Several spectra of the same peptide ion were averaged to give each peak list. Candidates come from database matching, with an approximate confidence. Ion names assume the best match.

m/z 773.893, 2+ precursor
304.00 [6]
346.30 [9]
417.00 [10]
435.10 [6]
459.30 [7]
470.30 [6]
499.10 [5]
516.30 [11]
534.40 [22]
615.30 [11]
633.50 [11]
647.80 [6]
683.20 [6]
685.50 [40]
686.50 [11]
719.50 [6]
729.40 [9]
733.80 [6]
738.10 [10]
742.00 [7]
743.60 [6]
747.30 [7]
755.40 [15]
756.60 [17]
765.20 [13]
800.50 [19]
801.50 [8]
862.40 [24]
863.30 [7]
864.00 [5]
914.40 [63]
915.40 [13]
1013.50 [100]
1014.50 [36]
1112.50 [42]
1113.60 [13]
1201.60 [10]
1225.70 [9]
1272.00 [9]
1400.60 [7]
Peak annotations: 1013.50 y9+; 914.40 y8+; 1112.50 y10+; 685.50 y6+; 1014.50 y9+ 13C; 862.40 b8+; 534.40 b5+; 800.50 y7+; 1113.60 y10+ 13C; 915.40 y8+ 13C; 765.20 precursor-H2O++; 615.30 b6-H2O+; 516.30 b5-H2O+; 686.50 y6+ 13C; 633.50 b6+; 1201.60 b11+; 417.00 b4-H2O+; 1225.70 y11+; 346.30 y3+; 729.40 b7-H2O+; 801.50 y7+ 13C; 747.30 b7+; 459.30 y4+; 1400.60 b13+; 863.30 b8+ 13C; 304.00 b3-H2O+; 719.50 a7+; 435.10 b4+; 647.80 y12-H2O++
Peptide: M[+15.9949]SSLVVNDPELAQK
Conf.: 99%
Protein match: Uncharacterized protein PB1A10.16, mitochondrial (SPAPB1A10.16, P0CAN9)
Residues the ladder does not order: M1-S3, P9-E10, A12-Q13

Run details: The biological material was derived from Schizosaccharomyces pombe. The fragments were produced by CID. Expect fragment mass errors of up to 0.5 m/z.